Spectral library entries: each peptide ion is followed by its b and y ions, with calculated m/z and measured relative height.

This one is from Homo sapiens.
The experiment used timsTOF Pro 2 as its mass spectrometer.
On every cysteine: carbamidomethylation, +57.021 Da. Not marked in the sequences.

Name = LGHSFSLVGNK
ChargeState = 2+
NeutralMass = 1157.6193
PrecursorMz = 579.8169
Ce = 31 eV
m/z,rel. int.,annotation
318.177,38,y3
395.204,100,b4
417.246,41,y4
542.272,45,b5
617.362,17,y6
629.304,52,b6
742.388,64,b7
851.462,43,y8
898.478,17,b9
988.521,19,y9
1012.521,24,b10
1045.542,22,y10

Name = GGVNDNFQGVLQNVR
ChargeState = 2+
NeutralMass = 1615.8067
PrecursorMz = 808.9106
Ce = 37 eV
m/z,rel. int.,annotation
274.187,6,y2
328.162,7,b4
388.230,54,y3
443.188,30,b5
516.289,100,y4
557.231,15,b6
629.373,73,y5
704.300,14,b7
728.441,6,y6
785.463,66,y7
832.358,6,b8
889.380,6,b9
913.521,47,y8
988.448,18,b10
1060.590,17,y9
1101.532,3,b11
1174.633,10,y10
1289.660,21,y11
1403.703,14,y12

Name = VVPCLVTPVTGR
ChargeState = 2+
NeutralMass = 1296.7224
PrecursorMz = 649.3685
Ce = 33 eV
m/z,rel. int.,annotation
432.257,8,y4
456.228,9,b4
529.309,82,y5
569.312,17,b5
630.357,100,y6
668.380,33,b6
729.425,77,y7
842.509,71,y8
1002.540,41,y9
1099.593,37,y10

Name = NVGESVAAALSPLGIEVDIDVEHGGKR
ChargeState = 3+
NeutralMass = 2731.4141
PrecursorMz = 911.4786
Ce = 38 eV
m/z,rel. int.,annotation
214.119,76,b2
360.235,55,y3
391.717,32,y7++
400.183,46,b4
487.215,40,b5
505.773,26,y9++
554.316,13,y5
586.283,55,b6
657.320,55,b7
728.357,14,b8
762.394,11,y14++
782.427,25,y7
799.394,51,b9
867.463,67,y16++
897.454,26,y8
910.979,97,y17++
912.479,100,b10
967.521,61,y18++
999.511,11,b11
1003.039,63,y19++
1038.558,24,y20++
1074.076,46,y21++
1096.563,29,b12
1123.611,51,y22++
1125.565,24,y10
1167.127,39,y23++
1215.611,38,b25++
1224.633,11,y11
1231.648,22,y24++
1260.159,28,y25++
1279.658,25,b26++
1353.676,12,y12
1466.760,11,y13
1523.781,45,y14

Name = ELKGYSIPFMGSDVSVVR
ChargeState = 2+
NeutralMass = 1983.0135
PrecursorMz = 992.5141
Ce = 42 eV
m/z,rel. int.,annotation
559.356,87,y5
591.314,51,b5
678.346,100,b6
791.430,26,b7
949.477,51,y9
1193.598,89,y11

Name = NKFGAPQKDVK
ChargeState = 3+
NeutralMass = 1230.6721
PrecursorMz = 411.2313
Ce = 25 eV
m/z,rel. int.,annotation
246.181,54,y2
309.184,24,y5++
357.711,58,y6++
361.208,45,y3
390.214,42,b3
421.740,100,y8++
447.235,27,b4
489.303,58,y4
493.756,56,b9++
518.272,44,b5
615.325,55,b6
617.362,11,y5
714.414,44,y6
785.452,11,y7
842.473,23,y8

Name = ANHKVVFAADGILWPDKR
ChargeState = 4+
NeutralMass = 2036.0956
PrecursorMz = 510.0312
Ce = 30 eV
m/z,rel. int.,annotation
303.214,59,y2
323.146,45,b3
418.241,14,y3
451.241,29,b4
515.294,59,y4
527.277,45,b10++
555.788,91,b11++
649.378,43,b6
701.373,100,y5
814.457,33,y6
938.521,30,b9
1053.548,71,b10
1099.589,35,y9

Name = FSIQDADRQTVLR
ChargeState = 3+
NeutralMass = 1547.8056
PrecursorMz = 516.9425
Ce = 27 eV
m/z,rel. int.,annotation
386.743,66,y6++
479.775,100,y8++
488.319,65,y4
537.289,23,y9++
601.318,28,y10++
657.860,38,y11++
701.376,68,y12++